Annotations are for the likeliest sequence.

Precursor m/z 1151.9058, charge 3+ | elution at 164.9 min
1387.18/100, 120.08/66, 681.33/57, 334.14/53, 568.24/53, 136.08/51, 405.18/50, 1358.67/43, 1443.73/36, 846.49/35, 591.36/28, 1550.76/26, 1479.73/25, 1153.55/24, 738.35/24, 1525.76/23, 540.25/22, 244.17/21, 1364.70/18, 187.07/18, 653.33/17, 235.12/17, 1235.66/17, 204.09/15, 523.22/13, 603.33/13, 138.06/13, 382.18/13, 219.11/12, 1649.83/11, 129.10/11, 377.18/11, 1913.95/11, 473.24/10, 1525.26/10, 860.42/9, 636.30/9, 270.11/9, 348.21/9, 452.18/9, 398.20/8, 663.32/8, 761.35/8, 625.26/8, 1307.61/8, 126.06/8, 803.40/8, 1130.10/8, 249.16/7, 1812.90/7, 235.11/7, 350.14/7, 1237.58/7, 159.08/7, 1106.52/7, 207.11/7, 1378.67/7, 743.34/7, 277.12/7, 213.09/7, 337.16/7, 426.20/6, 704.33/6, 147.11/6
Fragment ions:
* 147.11 = y(1)
* 244.17 = y(2)
* 591.36 = y(5)
* 846.49 = y(8)
* 1235.66 = y(12)
* 1364.70 = y(13)
* 1479.73 = y(14)
* 1550.76 = y(15)
* 1649.83 = y(16)
* 1812.90 = y(17)
* 1913.95 = y(18)
* 1358.67 = y(26)++
* 1387.18 = y(27)++
* 1443.73 = y(28)++
* 1525.26 = y(29)++
* 187.07 = b(2)
* 334.14 = b(3)
* 405.18 = b(4)
* 568.24 = b(5)
* 681.33 = b(6)
* 738.35 = b(7)
* 1106.52 = b(11)
* 129.10 = y(1)-H2O
* 1378.67 = y(27)-NH3++
* 663.32 = b(6)-H2O
* 159.08 = a(2)
* 377.18 = a(4)
* 540.25 = a(5)
* 653.33 = a(6)
* 207.11 = int AY-CO
* 213.09 = int PD
* 219.11 = int FA
* 235.11 = int AY
* 235.12 = int PH
* 270.11 = int GPD
* 277.12 = int EF
* 348.21 = int PHI
* 382.18 = int FAY
* 603.33 = int PSAPHI
* 120.08 = F immonium
* 136.08 = Y immonium
* 1525.76 = y(29)++ iso1
Top candidate: GEFAYIGPDGVTYAVTYVAN(deam)EGGFQPSAPHIPK, probability 99%
Elemental formula: C160H229N37O49
Mass error: +11.3 ppm
Explained intensity: 83%
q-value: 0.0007
Source protein: LCP18 (692371, O96052)
Protein's organism: Bombyx mori

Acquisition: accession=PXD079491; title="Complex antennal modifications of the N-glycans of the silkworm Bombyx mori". The specimen is from Bombyx mori. The study characterises the N-glycome and N-glycoproteome of the silkworm Bombyx mori larvae and pupae, including virus-susceptible and virus-resistant strains, and finds glucuronylated and phosphorylcholine-modified glycans. The deposited run is a HILIC-enriched tryptic glycopeptide sample used to identify which proteins carry these glycans. The sample: extract: HILIC glycopeptide enrichment, trypsin in-solution digest. The proteins were cleaved with trypsin. Instrument: Q Exactive HF (fragmentation by HCD).